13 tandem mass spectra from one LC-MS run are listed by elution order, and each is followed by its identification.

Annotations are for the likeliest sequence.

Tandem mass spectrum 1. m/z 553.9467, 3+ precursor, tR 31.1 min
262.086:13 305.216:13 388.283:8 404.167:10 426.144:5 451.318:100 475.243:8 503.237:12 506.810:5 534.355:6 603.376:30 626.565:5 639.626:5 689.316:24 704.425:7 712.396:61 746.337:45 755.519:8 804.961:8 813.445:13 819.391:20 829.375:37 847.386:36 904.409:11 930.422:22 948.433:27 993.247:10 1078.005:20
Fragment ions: 451.32 (y1), 712.40 (y3), 813.45 (y4), 404.17 (b3), 503.24 (b4), 689.32 (b5), 746.34 (b6), 847.39 (b7), 948.43 (b8), 534.36 (y2-18), 829.38 (b7-18), 930.42 (b8-18), 475.24 (a4), 819.39 (a7), 262.09 (int. TC[Carbamidomethyl]), 305.22 (intact tag)
Suggested sequence: C[Carbamidomethyl]SRVWGTTC[Carbamidomethyl]TK[TMTpro] - 99%
Formula: C63[13C]7H115N19[15N]2O21S2
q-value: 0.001
Measured neutral mass: 1658.818 Da
Order taken from the database: C1-R3, C9-T10

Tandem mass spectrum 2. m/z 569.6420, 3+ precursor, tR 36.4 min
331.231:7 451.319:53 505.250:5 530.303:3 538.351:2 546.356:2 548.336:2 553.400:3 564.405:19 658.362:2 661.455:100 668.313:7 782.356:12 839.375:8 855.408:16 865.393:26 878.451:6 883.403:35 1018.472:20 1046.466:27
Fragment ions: 451.32 (y1), 564.41 (y2), 661.46 (y3), 331.23 (y3(2+)), 505.25 (b4), 668.31 (b5), 782.36 (b6), 883.40 (b7), 1046.47 (b8), 865.39 (b7-18), 855.41 (a7), 1018.47 (a8)
Suggested sequence: YRGQYNTYPIK[TMTpro] - 99%
Formula: C73[13C]7H120N18[15N]2O21
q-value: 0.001
Measured neutral mass: 1705.904 Da
Order taken from the database: Y1-Q4

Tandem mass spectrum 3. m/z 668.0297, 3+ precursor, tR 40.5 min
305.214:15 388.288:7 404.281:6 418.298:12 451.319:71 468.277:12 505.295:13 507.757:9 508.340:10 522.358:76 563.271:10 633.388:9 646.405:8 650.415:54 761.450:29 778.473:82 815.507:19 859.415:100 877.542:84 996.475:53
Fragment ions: 451.32 (y1), 522.36 (y2), 650.42 (y3), 778.47 (y4), 877.54 (y5), 468.28 (b1), 859.42 (b4), 996.48 (b5), 633.39 (y3-17), 761.45 (y4-17), 305.21 (intact tag)
Suggested sequence: [TMTpro]-YFEDHQVQQAK[TMTpro] at M+1 - 99%
Formula: C78[13C]14H139N19[15N]4O26
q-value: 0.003
Measured neutral mass: 2001.067 Da (M+1 peak)
Order taken from the database: F2-D4

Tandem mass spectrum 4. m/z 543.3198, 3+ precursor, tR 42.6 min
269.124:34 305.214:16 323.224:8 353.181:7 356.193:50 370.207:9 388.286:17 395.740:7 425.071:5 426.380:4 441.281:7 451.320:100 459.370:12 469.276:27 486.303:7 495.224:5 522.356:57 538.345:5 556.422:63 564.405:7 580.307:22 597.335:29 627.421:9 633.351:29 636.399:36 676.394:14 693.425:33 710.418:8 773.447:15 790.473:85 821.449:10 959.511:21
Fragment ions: 451.32 (y1), 522.36 (y2), 636.40 (y3), 693.43 (y4), 790.47 (y5), 395.74 (y5(2+)), 356.19 (b3), 469.28 (b4), 597.34 (b5), 710.42 (b6), 676.39 (y4-17), 773.45 (y5-17), 580.31 (b5-17), 821.45 (b7-17), 441.28 (a4), 269.12 (int. PGN), 370.21 (int. QLQ), 305.21 (intact tag)
Suggested sequence: LQNLQLQPGNAK[TMTpro] - 99%
Formula: C65[13C]7H123N19[15N]2O21
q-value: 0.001
Measured neutral mass: 1626.938 Da
Order taken from the database: L1-N3

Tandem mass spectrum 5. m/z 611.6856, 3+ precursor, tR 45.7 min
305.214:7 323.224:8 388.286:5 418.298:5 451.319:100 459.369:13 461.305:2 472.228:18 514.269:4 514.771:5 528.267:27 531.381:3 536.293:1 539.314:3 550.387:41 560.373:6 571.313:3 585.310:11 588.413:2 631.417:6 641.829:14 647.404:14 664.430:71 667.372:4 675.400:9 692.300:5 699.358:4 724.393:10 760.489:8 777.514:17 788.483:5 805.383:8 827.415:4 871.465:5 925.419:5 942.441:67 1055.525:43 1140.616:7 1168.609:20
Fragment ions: 451.32 (y1), 550.39 (y2), 777.51 (y4), 536.29 (b2), 942.44 (b5), 1055.53 (b6), 641.83 (b8(2+)), 760.49 (y4-17), 675.40 (y9-18(2+)), 925.42 (b5-17), 305.21 (intact tag)
Suggested sequence: [TMTpro]-C[Carbamidomethyl]AQDYLARVK[TMTpro] at M+1 - 90%
Formula: C68[13C]14H136N18[15N]4O22S
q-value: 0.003
Measured neutral mass: 1832.035 Da (M+1 peak)
Order taken from the database: C1-A2, Q3-Y5, A7-R8

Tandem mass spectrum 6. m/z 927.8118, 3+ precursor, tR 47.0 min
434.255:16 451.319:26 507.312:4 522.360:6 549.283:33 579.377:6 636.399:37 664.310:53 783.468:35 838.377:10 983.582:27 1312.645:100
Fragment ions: 451.32 (y1), 522.36 (y2), 579.38 (y3), 636.40 (y4), 783.47 (y5), 983.58 (y7), 434.26 (b1), 549.28 (b2), 664.31 (b3), 838.38 (b5)
Suggested sequence: [TMTpro]-EDDSSASTSQSTRAASIFGGAK[TMTpro] - 90%
Formula: C103[13C]14H191N29[15N]4O44
Measured neutral mass: 2780.414 Da
Order taken from the database: A6-A15, S16-I17

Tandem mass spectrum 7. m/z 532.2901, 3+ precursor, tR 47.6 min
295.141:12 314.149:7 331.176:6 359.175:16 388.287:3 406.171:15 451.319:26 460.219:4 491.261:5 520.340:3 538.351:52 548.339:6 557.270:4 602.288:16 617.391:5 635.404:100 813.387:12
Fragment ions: 451.32 (y1), 538.35 (y2), 635.40 (y3), 406.17 (b4), 602.29 (b6), 813.39 (b8), 520.34 (y2-18), 617.39 (y3-18)
Suggested sequence: YGGQPVPNFPSK[TMTpro] - 99%
Formula: C68[13C]7H112N16[15N]2O20
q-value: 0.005
Measured neutral mass: 1593.848 Da
Order taken from the database: Y1-Q4, P5-V6, P7-N8

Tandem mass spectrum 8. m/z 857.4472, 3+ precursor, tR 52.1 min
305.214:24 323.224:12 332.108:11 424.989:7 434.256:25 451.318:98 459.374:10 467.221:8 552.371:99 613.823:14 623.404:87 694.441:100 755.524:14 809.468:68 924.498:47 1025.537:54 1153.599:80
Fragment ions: 451.32 (y1), 552.37 (y2), 623.40 (y3), 694.44 (y4), 809.47 (y5), 924.50 (y6), 1025.54 (y7), 1153.60 (y9), 434.26 (b1), 332.11 (int. TDD), 305.21 (intact tag)
Suggested sequence: [TMTpro]-ENRLC[Carbamidomethyl]YYIGATDDAATK[TMTpro] at M+1 - 99%
Formula: C99[13C]14H179N25[15N]4O36S
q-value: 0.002
Measured neutral mass: 2569.320 Da (M+1 peak)
Order taken from the database: N2-I8, G9-A10

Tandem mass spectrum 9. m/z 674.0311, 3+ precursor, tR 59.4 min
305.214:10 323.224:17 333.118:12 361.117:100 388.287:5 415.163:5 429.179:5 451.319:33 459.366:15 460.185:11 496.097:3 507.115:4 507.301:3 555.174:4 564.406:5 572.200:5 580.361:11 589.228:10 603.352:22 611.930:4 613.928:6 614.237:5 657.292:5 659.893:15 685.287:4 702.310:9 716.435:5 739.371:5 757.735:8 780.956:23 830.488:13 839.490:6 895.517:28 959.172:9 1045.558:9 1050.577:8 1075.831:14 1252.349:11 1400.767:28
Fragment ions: 451.32 (y1), 580.36 (y2), 895.52 (y5), 603.35 (y8(2+)), 659.89 (y9(2+)), 716.44 (y10(2+)), 780.96 (y11(2+)), 830.49 (y12(2+)), 361.12 (b3), 460.19 (b4), 589.23 (b5), 702.31 (b6), 572.20 (b5-17), 685.29 (b6-17), 333.12 (a3), 305.21 (intact tag)
Suggested sequence: NDMVELLGPRPFAEK[TMTpro] - 99%
Formula: C84[13C]7H147N21[15N]2O26S
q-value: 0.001
Measured neutral mass: 2019.071 Da
Order taken from the database: N1-M3, G8-R10, P11-A13

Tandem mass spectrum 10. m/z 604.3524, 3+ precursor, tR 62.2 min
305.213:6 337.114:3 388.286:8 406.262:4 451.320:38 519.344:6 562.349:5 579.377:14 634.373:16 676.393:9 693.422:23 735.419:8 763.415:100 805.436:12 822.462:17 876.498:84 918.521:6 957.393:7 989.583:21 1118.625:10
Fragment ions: 451.32 (y1), 579.38 (y2), 693.42 (y3), 822.46 (y4), 406.26 (b1), 519.34 (b2), 634.37 (b3), 763.42 (b4), 876.50 (b5), 989.58 (b6), 1118.63 (b7), 562.35 (y2-17), 676.39 (y3-17), 805.44 (y4-17), 918.52 (y5-17), 735.42 (a4), 305.21 (intact tag)
Suggested sequence: [TMTpro]-TLDEILENQK[TMTpro] - 99%
Formula: C67[13C]14H137N15[15N]4O26
Measured neutral mass: 1810.035 Da
Order taken from the database: none

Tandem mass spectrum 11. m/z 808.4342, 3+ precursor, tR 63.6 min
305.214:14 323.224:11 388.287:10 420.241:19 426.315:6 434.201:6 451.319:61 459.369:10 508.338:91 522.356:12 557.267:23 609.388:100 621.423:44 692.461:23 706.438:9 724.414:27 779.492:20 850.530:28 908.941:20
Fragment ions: 451.32 (y1), 508.34 (y2), 621.42 (y3), 692.46 (y4), 779.49 (y5), 850.53 (y6), 420.24 (b1), 305.21 (intact tag)
Suggested sequence: [TMTpro]-DSGRDYVAQFEASALGK[TMTpro] at M+1 - 90%
Formula: C94[13C]14H170N24[15N]4O34
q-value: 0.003
Measured neutral mass: 2422.281 Da (M+1 peak)
Order taken from the database: S2-E11

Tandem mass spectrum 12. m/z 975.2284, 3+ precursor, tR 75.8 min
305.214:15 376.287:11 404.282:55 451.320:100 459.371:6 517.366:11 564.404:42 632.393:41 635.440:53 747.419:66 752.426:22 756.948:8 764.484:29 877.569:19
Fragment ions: 451.32 (y1), 564.40 (y2), 635.44 (y3), 764.48 (y4), 877.57 (y5), 404.28 (b1), 517.37 (b2), 632.39 (b3), 747.42 (b4), 376.29 (a1), 305.21 (intact tag)
Suggested sequence: [TMTpro]-VIDDTNITRLQLETEIEALK[TMTpro] at M+1 - 90%
Formula: C116[13C]14H222N28[15N]4O42
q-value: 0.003
Measured neutral mass: 2922.663 Da (M+1 peak)
Order taken from the database: T5-E15

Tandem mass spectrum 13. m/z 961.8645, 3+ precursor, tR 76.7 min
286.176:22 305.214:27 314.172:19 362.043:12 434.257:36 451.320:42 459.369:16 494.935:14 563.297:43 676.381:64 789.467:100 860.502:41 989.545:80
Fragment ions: 451.32 (y1), 434.26 (b1), 563.30 (b2), 676.38 (b3), 789.47 (b4), 860.50 (b5), 989.55 (b6), 314.17 (int. IAE), 305.21 (intact tag)
Suggested sequence: [TMTpro]-EELIAELQDC[Carbamidomethyl]EGLIVRSATK[TMTpro] at M+1 - 90%
Formula: C112[13C]14H214N28[15N]4O41S
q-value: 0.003
Measured neutral mass: 2882.572 Da (M+1 peak)
Order taken from the database: L7-T19

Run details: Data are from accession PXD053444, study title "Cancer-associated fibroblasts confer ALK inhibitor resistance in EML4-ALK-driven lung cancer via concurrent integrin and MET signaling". Material from Homo sapiens was analysed. Sample conditions: run type: fraction series; extract: whole proteome (no phospho-enrichment); tmt channels: vehicle (DMSO) or ALK inhibitor (AL1), monoculture or coculture with fibroblasts, 4 replicates each; fraction: 13. Cleaved with trypsin. Analysis was carried out on Q Exactive.